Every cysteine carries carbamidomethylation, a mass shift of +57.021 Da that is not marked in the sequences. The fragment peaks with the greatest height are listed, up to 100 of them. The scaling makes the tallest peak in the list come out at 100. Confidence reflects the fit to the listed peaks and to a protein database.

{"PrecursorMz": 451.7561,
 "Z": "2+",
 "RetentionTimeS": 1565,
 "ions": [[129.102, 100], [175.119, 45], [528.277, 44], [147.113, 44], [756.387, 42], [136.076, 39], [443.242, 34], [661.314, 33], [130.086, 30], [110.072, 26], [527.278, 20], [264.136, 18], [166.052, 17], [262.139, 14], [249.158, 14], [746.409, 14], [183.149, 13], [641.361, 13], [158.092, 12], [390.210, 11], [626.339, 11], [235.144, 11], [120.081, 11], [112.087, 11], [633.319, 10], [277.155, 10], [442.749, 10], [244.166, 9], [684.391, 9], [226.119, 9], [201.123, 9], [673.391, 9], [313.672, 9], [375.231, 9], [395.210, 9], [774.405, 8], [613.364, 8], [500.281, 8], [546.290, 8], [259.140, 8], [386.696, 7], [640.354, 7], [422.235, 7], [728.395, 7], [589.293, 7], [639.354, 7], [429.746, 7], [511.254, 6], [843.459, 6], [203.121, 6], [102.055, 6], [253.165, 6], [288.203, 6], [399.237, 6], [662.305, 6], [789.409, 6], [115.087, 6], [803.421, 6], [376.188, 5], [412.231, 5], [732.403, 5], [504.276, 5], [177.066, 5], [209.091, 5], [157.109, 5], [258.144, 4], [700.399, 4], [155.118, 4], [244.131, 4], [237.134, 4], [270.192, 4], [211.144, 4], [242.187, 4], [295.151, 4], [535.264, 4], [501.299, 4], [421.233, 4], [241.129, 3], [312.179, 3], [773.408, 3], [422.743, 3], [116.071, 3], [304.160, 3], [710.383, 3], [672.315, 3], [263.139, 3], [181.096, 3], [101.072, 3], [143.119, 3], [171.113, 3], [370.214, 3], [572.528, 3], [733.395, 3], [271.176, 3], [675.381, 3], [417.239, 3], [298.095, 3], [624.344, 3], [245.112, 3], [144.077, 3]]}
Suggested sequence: RLEEVTR, 60% or something else, 40%
Observed mass: 901.498 Da
Assignments: [(175.119, "y1"), (375.231, "y3"), (504.276, "y4"), (633.319, "y5"), (746.409, "y6"), (270.192, "b2"), (399.237, "b3"), (528.277, "b4"), (728.395, "b6"), (157.109, "y1-H2O"), (158.092, "y1-NH3"), (259.140, "y2-NH3"), (244.131, "y4-NH3^2+"), (253.165, "b2-NH3"), (511.254, "b4-NH3"), (710.383, "b6-H2O"), (500.281, "a4"), (700.399, "a6"), (442.749, "parent-H2O^2+"), (443.242, "parent-NH3^2+"), (102.055, "Imm-E"), (112.087, "Imm-R-NH3")]

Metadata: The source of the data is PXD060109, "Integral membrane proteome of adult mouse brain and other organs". The sample originates from Mus musculus. The sample: genotype: wild type; material: forebrain; extract: integral membrane fraction (carbonate-extracted); time: adult. Digestion: trypsin.